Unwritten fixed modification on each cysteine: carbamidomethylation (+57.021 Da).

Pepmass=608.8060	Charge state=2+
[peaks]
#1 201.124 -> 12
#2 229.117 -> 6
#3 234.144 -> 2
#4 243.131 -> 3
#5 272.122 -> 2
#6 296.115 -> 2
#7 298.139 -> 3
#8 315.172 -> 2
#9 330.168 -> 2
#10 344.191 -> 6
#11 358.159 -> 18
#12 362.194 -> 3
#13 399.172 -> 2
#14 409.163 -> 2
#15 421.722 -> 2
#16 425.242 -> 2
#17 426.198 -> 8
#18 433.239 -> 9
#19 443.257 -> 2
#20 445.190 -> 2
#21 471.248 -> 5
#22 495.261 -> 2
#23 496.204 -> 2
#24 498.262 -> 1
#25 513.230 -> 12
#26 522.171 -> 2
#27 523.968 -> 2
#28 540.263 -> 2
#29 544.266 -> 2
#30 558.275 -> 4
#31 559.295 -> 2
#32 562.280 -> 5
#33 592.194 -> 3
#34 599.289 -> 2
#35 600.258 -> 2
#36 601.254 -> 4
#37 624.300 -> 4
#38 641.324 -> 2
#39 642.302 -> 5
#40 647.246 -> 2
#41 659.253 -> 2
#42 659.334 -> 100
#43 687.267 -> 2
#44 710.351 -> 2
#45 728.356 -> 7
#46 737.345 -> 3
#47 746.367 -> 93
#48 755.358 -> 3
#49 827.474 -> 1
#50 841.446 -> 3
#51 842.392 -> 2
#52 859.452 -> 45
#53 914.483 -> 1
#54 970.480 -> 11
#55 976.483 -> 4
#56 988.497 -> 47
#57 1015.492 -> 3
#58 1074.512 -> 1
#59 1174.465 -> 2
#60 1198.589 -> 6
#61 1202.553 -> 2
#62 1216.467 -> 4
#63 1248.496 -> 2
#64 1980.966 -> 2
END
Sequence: DIELSPEAQSK
Match confidence: 99%
Molecular formula: C51H85N13O21 | Monoisotopic mass: 1215.5983 Da | From protein: Monofunctional C1-tetrahydrofolate synthase, mitochondrial (Mthfd1l, Q3V3R1) | Taxon: Mus musculus | Neutral mass: 1215.597 Da
Fragment annotation:
201.124 → a2
229.117 → b2
234.144 → y2
243.131 → internal IE
298.139 → internal PEA
330.168 → y6²⁺
344.191 → y3-H2O
358.159 → b3
421.722 → y8-NH3²⁺
426.198 → internal PEAQ
433.239 → y4
471.248 → b4
513.230 → internal PEAQS
540.263 → b5-H2O
544.266 → y5-H2O
558.275 → b5
562.280 → y5
641.324 → y6-H2O
642.302 → y6-NH3
659.334 → y6
728.356 → y7-H2O
746.367 → y7
841.446 → y8-H2O
859.452 → y8
970.480 → y9-H2O
988.497 → y9

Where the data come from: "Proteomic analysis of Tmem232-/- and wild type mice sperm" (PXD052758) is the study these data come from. Sample origin: Mus musculus. Proteolysis was carried out with trypsin. Run on timsTOF Pro. The software merged each recognised isotope cluster into one peak at charge 1.